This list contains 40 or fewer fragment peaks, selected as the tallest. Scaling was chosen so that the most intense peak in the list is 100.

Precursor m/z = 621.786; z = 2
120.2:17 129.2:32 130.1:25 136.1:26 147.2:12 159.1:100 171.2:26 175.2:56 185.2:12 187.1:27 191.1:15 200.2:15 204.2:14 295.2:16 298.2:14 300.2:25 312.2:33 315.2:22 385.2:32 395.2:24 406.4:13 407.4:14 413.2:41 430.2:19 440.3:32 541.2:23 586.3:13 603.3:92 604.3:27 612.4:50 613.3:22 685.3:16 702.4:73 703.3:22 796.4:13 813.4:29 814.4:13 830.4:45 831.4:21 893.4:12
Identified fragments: 175.2 = y1 +R | 312.2 = y2 +H | 440.3 = y3 +Q | 603.3 = y4 +Y | 702.4 = y5 +V | 830.4 = y6 +Q | 413.2 = b3 +[Ammonia-loss]-QDW | 541.2 = b4 +Q | 295.2 = y2-NH3 | 586.3 = y4-NH3 | 685.3 = y5-NH3 | 813.4 = y6-NH3 | 395.2 = b3-H2O | 385.2 = a3 | 136.1 = imm Y | 159.1 = imm W | 604.3 = y4 M+1 | 703.3 = y5 M+1 | 814.4 = y6-NH3 M+1 | 831.4 = y6 M+1
Potential peptides:
1. [Ammonia-loss]-QDWQVYQHR (99%)
Chemical formula: C56H75N17O16
Theoretical neutral mass: 1241.5578 Da
Matched intensity: 65%
Taxon: Mus musculus
Observed mass: 1241.557 Da
Order taken from the database: Q1-W3

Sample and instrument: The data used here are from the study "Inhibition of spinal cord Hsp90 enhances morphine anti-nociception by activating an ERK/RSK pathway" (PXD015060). The sample is from Mus musculus. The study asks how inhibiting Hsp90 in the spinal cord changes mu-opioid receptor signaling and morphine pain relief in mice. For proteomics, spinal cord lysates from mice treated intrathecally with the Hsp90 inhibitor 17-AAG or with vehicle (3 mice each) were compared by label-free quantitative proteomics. Sample details: material: spinal cord lysate; extract: SDS-PAGE gel slice, in-gel trypsin digest. Instrument of acquisition: Orbitrap Fusion Lumos. Fragment m/z values are accurate only to about 0.5.